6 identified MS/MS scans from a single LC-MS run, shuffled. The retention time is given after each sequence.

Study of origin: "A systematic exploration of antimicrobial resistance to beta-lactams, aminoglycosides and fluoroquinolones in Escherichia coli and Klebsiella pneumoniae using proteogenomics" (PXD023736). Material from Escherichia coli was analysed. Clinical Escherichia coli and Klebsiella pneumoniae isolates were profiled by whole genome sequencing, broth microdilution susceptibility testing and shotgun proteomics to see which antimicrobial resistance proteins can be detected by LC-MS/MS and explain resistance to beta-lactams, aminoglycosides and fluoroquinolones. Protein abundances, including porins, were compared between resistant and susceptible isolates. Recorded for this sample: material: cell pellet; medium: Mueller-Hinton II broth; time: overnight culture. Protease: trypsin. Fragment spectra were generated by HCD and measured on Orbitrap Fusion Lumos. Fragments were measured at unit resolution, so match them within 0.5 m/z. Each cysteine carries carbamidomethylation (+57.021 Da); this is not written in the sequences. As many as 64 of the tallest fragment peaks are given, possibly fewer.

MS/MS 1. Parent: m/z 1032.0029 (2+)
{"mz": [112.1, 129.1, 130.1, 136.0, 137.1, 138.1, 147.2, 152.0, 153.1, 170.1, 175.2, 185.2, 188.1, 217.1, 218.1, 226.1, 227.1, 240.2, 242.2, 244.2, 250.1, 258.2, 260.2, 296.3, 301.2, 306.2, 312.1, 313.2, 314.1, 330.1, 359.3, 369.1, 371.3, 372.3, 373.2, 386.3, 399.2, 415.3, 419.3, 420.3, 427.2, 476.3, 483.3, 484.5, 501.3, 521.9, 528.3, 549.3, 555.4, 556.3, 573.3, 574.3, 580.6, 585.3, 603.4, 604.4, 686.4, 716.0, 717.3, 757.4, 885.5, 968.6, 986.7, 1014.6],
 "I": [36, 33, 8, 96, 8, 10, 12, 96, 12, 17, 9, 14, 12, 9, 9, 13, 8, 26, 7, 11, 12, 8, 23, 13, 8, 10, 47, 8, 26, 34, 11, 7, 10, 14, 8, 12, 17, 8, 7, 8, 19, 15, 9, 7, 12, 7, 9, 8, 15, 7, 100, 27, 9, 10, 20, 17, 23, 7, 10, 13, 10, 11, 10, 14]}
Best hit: EKQDESCSLTQALPSELK, 99%
Peak annotations:
147.2,y1
260.2,y2
476.3,y4
573.3,y5
686.4,y6
757.4,y7
885.5,y8
986.7,y9
258.2,b2
386.3,b3
501.3,b4
129.1,y1-H2O
242.2,y2-H2O
371.3,y3-H2O
240.2,b2-H2O
369.1,b3-NH3
483.3,b4-H2O
717.3,b6 or y13++
574.3,y5 13C
Eluted at 33.2 min

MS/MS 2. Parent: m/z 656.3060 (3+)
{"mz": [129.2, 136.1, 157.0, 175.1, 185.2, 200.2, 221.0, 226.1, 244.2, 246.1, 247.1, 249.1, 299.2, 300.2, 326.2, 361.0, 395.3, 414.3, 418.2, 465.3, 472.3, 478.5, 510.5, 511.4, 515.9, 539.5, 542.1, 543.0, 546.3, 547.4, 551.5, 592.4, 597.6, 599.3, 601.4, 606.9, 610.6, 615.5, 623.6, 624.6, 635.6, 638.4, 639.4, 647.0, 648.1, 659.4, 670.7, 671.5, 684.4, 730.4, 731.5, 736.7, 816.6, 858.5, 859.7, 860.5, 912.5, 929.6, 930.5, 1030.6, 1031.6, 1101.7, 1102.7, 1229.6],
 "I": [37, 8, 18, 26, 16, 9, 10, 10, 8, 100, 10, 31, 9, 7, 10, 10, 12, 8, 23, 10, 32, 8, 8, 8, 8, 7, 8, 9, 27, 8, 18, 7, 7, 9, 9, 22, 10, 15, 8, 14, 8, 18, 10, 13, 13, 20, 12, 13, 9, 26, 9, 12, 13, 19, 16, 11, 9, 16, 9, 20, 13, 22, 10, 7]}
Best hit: M(ox)TSCNQQATAQALKGDAR, 99%
Peak annotations:
175.1,y1
246.1,y2
418.2,y4
659.4,y6
730.4,y7
858.5,y8
929.6,y9
465.3,y9++
1030.6,y10
515.9,y10++
1101.7,y11
551.5,y11++
1229.6,y12
615.5,y12++
736.7,y14++
816.6,y15++
249.1,b2
912.5,y9-NH3
221.0,a2
546.3,y5 or b10-H2O++
731.5,y7 13C
930.5,y9 13C
1031.6,y10 13C
1102.7,y11 13C
Eluted at 9.7 min

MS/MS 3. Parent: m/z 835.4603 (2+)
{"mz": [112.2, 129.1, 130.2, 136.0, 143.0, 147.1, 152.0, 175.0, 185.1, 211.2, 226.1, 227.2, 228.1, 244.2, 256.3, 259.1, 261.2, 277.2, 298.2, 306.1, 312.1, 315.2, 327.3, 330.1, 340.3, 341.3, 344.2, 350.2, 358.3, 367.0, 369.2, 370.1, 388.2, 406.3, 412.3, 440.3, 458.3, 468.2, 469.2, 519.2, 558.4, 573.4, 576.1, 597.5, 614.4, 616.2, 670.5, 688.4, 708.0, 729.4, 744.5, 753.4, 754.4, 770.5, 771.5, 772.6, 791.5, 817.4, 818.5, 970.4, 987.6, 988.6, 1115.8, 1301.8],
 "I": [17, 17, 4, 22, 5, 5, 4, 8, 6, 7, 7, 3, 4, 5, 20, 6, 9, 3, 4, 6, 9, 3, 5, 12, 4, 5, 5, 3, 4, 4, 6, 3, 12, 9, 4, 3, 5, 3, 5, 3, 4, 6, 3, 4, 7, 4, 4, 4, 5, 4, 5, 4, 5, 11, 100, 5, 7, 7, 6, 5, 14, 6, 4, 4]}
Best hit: AALLADKPVSQSDLNK, 99%
Peak annotations:
147.1,y1
261.2,y2
791.5,y7
987.6,y9
1301.8,y12
708.0,y13++
143.0,b2
256.3,b3
369.2,b4
129.1,y1-H2O
244.2,y2-NH3
341.3,a4
412.3,a5
988.6,y9 13C
Eluted at 19.9 min

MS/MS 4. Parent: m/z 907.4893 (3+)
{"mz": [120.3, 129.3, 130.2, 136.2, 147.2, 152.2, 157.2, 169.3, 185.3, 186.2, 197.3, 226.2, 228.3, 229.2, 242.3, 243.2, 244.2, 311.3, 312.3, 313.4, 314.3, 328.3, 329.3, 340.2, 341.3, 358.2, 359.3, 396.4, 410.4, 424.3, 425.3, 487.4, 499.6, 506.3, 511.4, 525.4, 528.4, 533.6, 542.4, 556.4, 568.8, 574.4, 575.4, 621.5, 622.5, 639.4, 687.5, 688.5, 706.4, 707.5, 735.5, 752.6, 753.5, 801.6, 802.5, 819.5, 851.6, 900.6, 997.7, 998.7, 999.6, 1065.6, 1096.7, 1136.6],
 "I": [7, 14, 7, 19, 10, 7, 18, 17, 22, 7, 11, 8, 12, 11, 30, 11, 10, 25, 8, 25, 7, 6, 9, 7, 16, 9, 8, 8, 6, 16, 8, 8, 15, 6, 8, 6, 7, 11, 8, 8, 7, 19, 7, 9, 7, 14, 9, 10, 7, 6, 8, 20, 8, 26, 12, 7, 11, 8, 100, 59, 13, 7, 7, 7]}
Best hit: IAGVYDSLYTAIENNVPVNLSQLVK, 99%
Peak annotations:
147.2,y1
487.4,y4
574.4,y5
687.5,y6
801.6,y7
900.6,y8
997.7,y9
499.6,y9++
1096.7,y10
185.3,b2
242.3,b3
341.3,b4
706.4,b7
819.5,b8
228.3,y2-H2O
556.4,y5-H2O
688.5,b7-H2O
1136.6,b11-H2O
157.2,a2
136.2,Imm-Y
575.4,y5 13C
802.5,y7 13C
998.7,y9 13C
Eluted at 83.4 min

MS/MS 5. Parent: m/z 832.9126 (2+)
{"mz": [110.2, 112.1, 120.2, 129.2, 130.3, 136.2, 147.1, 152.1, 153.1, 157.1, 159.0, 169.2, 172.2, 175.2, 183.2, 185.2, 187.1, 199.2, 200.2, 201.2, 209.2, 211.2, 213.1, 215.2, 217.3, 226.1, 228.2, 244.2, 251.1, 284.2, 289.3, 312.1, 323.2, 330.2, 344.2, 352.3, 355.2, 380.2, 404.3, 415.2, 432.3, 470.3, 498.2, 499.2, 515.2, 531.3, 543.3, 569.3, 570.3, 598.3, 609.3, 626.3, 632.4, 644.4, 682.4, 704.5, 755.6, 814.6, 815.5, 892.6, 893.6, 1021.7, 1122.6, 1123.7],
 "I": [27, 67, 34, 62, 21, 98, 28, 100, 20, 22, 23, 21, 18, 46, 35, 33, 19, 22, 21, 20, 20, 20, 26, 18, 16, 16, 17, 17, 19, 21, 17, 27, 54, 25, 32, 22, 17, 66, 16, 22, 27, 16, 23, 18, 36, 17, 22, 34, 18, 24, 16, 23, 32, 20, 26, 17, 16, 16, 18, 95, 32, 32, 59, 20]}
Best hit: (pyro)-QPNGYTEPLLHAWR, 99%
Peak annotations:
175.2,y1
432.3,y3
569.3,y4
682.4,y5
892.6,y7
1021.7,y8
1122.6,y9
112.1,b1
209.2,b2
323.2,b3
380.2,b4
543.3,b5
644.4,b6
157.1,y1-H2O
344.2,y2-NH3
415.2,y3-NH3
626.3,b6-H2O
352.3,a4
515.2,a5
110.2,Imm-H
136.2,Imm-Y
159.0,Imm-W
893.6,y7 13C
1123.7,y9 13C
Eluted at 50.6 min

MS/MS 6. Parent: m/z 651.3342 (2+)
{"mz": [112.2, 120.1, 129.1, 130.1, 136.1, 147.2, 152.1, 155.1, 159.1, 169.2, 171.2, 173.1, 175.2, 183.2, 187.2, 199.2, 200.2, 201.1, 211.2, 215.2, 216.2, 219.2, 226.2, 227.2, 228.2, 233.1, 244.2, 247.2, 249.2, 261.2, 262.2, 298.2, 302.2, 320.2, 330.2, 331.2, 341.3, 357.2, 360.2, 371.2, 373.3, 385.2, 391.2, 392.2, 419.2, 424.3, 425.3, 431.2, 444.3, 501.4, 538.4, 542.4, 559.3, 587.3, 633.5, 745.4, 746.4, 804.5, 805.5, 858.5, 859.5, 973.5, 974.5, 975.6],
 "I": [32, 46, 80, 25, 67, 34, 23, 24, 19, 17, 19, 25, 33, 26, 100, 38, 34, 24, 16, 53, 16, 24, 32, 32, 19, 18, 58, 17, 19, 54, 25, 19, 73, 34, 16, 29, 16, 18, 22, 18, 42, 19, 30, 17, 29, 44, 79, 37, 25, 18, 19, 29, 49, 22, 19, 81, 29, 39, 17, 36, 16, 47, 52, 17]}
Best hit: LSQDLWQAGQR, 99%
Peak annotations:
175.2,y1
360.2,y3
431.2,y4
559.3,y5
745.4,y6
373.3,y6++
858.5,y7
973.5,y8
201.1,b2
444.3,b4
183.2,b2-H2O
173.1,a2
542.4,y5-NH3 or y9-H2O++
159.1,Imm-W
746.4,y6 13C
859.5,y7 13C
Eluted at 27.5 min